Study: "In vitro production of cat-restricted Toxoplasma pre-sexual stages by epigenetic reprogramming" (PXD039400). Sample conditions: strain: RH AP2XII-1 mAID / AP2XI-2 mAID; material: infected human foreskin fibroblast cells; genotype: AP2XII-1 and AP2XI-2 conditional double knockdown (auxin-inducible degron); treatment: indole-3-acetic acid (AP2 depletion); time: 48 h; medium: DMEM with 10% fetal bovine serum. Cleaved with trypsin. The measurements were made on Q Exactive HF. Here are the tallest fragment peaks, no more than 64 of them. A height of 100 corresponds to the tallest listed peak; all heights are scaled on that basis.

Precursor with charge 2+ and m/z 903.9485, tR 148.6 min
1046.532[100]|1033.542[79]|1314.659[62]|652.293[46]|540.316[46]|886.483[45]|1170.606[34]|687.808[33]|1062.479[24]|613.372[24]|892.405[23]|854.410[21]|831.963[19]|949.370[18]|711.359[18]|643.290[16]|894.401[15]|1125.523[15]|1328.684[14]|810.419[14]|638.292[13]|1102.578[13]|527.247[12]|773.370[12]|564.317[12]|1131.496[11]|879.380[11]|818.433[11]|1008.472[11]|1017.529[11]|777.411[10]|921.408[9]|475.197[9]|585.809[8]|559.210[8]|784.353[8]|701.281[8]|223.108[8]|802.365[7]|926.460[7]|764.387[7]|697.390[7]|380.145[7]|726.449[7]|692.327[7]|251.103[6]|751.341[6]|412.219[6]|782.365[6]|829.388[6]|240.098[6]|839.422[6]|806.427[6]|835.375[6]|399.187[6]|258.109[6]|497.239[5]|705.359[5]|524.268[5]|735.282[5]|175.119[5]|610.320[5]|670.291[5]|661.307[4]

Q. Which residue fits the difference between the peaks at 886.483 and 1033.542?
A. The residue mass of phenylalanine (F) is 147.068, which matches the gap of 147.059.

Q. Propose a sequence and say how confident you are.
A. VYSEGTHFC[Carbamidomethyl]IPLVER
Confidence: 0.99
Other candidates: none found

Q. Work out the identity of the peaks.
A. [(175.119, "y1"), (380.145, "YSE internal"), (585.809, "y9(2+)"), (613.372, "y5"), (726.449, "y6"), (854.410, "y14(2+)"), (886.483, "y7"), (921.408, "b8"), (1033.542, "y8"), (1170.606, "y9"), (1328.684, "y11")]